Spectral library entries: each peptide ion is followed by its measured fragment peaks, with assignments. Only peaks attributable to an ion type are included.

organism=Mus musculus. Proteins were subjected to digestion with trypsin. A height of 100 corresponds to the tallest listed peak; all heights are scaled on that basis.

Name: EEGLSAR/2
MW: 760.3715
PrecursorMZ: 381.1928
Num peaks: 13
102.055 21 a1
112.087 7 immonium R-NH3
158.092 13 y1-NH3
175.119 66 y1
231.098 15 a2
240.134 6 internal-GLS-H2O
241.083 20 b2-H2O
246.156 18 y2
258.145 7 internal-GLS
333.188 100 y3
446.272 11 y4
503.293 71 y5
632.336 7 y6
Assignment confidence: 99%

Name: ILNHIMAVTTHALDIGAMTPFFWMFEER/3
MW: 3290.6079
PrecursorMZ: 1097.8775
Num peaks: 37
110.072 57 immonium H
120.081 16 immonium F
175.120 13 y1
199.180 13 a2
227.175 10 b2
245.129 9 internal-PF
252.109 10 internal-NH
304.162 12 y2
365.193 11 internal-LNH
450.282 25 a4
478.277 34 b4
563.370 12 a5
591.362 35 b5
607.331 12 b11-H2O^2+
616.333 25 b11^2+
644.793 10 y9^2+
651.852 46 b12^2+
708.392 18 b13^2+
711.307 11 y5
722.396 10 b6
757.397 11 b14-NH3^2+
765.908 97 b14^2+
793.441 13 b7
822.451 18 b15^2+
850.961 33 b16^2+
886.480 29 b17^2+
892.510 20 b8
897.395 17 y6
1044.465 13 y7
1076.582 10 b10-H2O
1288.581 100 y9
1389.630 33 y10
1520.663 22 y11
1591.727 14 y12
1648.733 43 y13
1761.812 13 y14
1876.859 11 y15
Assignment confidence: 99%